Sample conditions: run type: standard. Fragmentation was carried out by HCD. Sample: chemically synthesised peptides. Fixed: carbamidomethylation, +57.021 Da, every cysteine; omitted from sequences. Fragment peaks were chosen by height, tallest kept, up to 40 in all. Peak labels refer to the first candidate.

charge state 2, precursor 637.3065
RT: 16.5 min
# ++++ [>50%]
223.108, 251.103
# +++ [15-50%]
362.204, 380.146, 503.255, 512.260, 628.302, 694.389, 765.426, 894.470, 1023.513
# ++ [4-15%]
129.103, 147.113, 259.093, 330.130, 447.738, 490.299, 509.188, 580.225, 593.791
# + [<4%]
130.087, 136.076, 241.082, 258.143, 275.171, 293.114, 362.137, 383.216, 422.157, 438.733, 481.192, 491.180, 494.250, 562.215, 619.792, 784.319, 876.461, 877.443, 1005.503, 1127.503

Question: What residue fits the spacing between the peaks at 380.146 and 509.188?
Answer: A residue mass of 129.043, that of glutamate (E), matches the observed gap of 129.042.

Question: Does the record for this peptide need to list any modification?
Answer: Nope.

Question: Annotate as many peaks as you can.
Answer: [(223.108, "a2"), (251.103, "b2"), (512.260, "y9(2+)"), (694.389, "y6"), (765.426, "y7"), (1023.513, "y9"), (380.146, "b3"), (894.470, "y8"), (503.255, "y9-18(2+)"), (362.204, "y3"), (628.302, "prec-18(2+)"), (593.791, "y10(2+)"), (147.113, "y1"), (509.188, "b4"), (259.093, "int. EE"), (490.299, "y4"), (129.103, "y1-18"), (447.738, "y8(2+)"), (330.130, "int. EEA"), (580.225, "b5"), (1127.503, "b10"), (130.087, "y1-17"), (293.114, "int. YE"), (1005.503, "y9-18"), (136.076, "imm. Y"), (438.733, "y8-18(2+)"), (876.461, "y8-18"), (562.215, "b5-18"), (383.216, "y7(2+)"), (275.171, "y2"), (491.180, "b4-18"), (877.443, "y8-17"), (241.082, "int. EE-18"), (422.157, "int. YEE"), (362.137, "b3-18"), (784.319, "b7"), (481.192, "a4"), (258.143, "y2-17")]

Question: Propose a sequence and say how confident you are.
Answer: SYEEAGFKSQK, 0.99

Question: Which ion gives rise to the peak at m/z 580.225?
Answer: m/z 580.225 represents b5, namely the first 5 residues (SYEEA), charge 1+.

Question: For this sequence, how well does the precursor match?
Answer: Taking 637.3066 as the calculated m/z, the error equals -0.1 ppm.

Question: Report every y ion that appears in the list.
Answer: y1, y2, y3, y4, y6, y7, y8, y9 and y10.